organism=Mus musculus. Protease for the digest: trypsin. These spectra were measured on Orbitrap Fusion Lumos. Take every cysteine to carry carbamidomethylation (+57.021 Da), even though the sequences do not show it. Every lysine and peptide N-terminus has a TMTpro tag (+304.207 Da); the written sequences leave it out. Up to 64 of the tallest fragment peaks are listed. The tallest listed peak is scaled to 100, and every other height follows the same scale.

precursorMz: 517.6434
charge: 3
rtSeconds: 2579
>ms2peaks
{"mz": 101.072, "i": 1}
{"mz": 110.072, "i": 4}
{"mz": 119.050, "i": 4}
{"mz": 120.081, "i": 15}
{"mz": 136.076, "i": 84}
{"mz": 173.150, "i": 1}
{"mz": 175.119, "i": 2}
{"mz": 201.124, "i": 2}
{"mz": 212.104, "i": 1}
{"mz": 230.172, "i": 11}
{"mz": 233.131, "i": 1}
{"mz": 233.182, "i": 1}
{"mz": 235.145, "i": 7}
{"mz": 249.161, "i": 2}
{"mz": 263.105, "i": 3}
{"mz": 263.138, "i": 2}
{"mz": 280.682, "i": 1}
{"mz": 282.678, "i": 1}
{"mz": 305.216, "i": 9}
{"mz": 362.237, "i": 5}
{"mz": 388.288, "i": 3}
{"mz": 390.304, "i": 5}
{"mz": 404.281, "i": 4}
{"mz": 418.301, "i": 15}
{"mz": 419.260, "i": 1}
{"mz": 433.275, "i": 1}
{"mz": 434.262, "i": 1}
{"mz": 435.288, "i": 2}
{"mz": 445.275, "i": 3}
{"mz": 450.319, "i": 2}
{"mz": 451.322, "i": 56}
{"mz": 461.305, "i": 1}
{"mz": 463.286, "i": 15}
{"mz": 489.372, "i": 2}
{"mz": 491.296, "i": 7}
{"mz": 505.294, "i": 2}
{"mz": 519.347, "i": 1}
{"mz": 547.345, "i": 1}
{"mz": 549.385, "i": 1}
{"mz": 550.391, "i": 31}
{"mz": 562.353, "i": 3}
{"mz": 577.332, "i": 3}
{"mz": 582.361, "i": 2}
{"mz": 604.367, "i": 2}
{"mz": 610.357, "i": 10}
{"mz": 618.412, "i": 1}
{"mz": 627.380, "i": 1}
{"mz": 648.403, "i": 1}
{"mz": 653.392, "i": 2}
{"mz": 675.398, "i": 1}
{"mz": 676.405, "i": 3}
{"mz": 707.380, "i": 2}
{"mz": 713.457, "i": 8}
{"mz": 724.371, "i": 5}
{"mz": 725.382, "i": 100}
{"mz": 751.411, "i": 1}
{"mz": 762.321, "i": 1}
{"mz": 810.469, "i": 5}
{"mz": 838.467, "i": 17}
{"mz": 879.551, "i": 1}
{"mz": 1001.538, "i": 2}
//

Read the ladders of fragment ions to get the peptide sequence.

The precursor appears at m/z 517.6434 with charge 3+; its neutral mass is 1549.908 Da.

y ions read from the C-terminal end; the starting point is water plus a proton (19.018):
y1 451.322: +432.304 = K(+304.21)
y2 550.391: +99.069 = V
y3 713.457: +163.066 = Y
From the final y ion to the whole peptide (MH+): 837.46 = an unread stretch

b ladder from the N-terminus, baseline proton = 1.007:
b1 362.237: +361.230 = G with the terminal +304.21
b2 463.286: +101.049 = T
b3 610.357: +147.071 = F
b4 725.382: +115.025 = D
b5 838.467: +113.085 = L/I
b6 1001.538: +163.071 = Y
The last b ion falls 531.37 short of MH+ minus water, which corresponds to maybe K(+304.21) + V; order not shown

This spectrum was matched to GTFDIYVK, which has a computed mass of 1549.900 Da. The masses do not tell L from I, so that choice is not read from the ladders.

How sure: high
Ion assignments: y1 451.322, y2 550.391, y3 713.457, b1 362.237, b2 463.286, b3 610.357, b4 725.382, b5 838.467, b6 1001.538, b2-H2O 445.275, a2 435.288, a3 582.361, a5 810.469, internal YV-CO 235.145, internal FD 263.105, internal YV 263.138, imm. F 120.081, imm. Y 136.076, tag ion 305.216